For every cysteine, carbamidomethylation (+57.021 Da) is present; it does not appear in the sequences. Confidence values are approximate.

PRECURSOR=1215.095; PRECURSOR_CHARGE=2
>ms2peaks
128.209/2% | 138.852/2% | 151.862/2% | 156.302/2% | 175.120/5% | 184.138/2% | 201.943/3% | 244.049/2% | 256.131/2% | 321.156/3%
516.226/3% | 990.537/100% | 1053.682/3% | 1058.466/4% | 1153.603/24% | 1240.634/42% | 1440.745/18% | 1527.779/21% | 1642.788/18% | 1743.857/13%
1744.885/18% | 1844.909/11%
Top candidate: LDTGPTTTDSSLSYPQYLNTVR
Probability correct: 0.90
Mods: none | Formula: C105H165N27O39 | Intensity explained: 80% | Backbone bonds with an ion: 8 of 21 | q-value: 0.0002 | Protein match: Mediator of RNA polymerase II transcription subunit 29 (LOC113499686, A0A7E5W6A8) | Position in protein: 146-167 | Species: Trichoplusia ni | Observed mass: 2428.175 Da | Residues whose order the peaks leave open: L1-T6, T8-D9, S11-L12, P15-V21
Explained peaks: y1 at 175.12 | y8 at 990.54 | y9 at 1153.60 | y10 at 1240.63 | y12 at 1440.75 | y13 at 1527.78 | y15 at 1743.86 | y16 at 1844.91 | b11-H2O at 1058.47 | TGP internal at 256.13

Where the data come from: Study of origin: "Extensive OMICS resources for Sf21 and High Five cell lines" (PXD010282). Species in the dataset: Spodoptera frugiperda and Trichoplusia ni. The digestion used trypsin. The peak lists were processed by MaxQuant, which moves fragments of known charge to their 1+ m/z.